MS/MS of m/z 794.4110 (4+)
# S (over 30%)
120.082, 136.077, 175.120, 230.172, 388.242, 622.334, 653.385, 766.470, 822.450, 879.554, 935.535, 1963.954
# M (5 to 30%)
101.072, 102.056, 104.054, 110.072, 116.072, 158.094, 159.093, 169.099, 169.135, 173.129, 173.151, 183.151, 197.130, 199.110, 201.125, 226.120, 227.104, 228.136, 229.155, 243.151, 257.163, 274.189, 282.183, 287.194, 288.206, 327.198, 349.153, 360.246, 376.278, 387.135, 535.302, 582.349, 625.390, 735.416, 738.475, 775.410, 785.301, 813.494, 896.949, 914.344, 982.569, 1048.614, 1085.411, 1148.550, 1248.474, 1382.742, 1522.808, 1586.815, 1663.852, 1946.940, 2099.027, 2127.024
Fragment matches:
m/z 175.120: y1 +R
m/z 274.189: y2 +V
m/z 535.302: y4 +NF
m/z 622.334: y5 +S
m/z 735.416: y6 +L
m/z 822.450: y7 +S
m/z 935.535: y8 +I
m/z 1048.614: y9 +I
m/z 1382.742: y12 +GNY
m/z 1148.550: y19++
m/z 287.194: b1 +(tmt)-G
m/z 388.242: b2 +T
m/z 582.349: b4 +PP
m/z 653.385: b5 +A
m/z 766.470: b6 +L
m/z 879.554: b7 +L
m/z 775.410: b12++
m/z 1663.852: b13 +N
m/z 896.949: b14++ +E
m/z 1963.954: b16 +GN
m/z 2127.024: b17 +Y
m/z 158.094: y1-NH3
m/z 257.163: y2-NH3
m/z 1946.940: b16-NH3
m/z 360.246: a2
m/z 625.390: a5
m/z 738.475: a6
m/z 2099.027: a17
m/z 169.099: int. PA
m/z 173.129: int. IS-CO
m/z 199.110: int. TP
m/z 201.125: int. IS
m/z 227.104: int. PE
m/z 282.183: int. PAL
m/z 349.153: int. SNF
m/z 387.135: int. PEC(cam)
m/z 102.056: E immonium
m/z 110.072: H immonium
m/z 120.082: F immonium
m/z 136.077: Y immonium
m/z 230.172: cleaved tag
Best match: (tmt)-GTPPALLPEC(cam)FHNEGNYIISLSNFVR, probability 0.99
Mods: a TMT 6/10/11-plex tag on the N-terminus and carbamidomethylation on C10; Elemental formula: C141[13C]4H221N36[15N]O41S; Matched intensity: 81%; Bonds covered: 18 of 25; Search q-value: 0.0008; Taxon: Cupriavidus necator; Precursor neutral mass: 3173.615 Da; Order not shown by the fragments: P8-H12, G15-N16, N23-F24

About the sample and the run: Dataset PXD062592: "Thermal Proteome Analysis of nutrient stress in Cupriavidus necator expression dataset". The sample derives from Cupriavidus necator H16. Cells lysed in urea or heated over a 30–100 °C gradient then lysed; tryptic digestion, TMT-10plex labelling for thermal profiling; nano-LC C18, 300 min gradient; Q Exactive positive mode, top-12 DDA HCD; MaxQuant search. Digestion of the proteins employed trypsin. The experiment used Q Exactive as its mass spectrometer. Note that fragments of known charge are reported as if singly charged.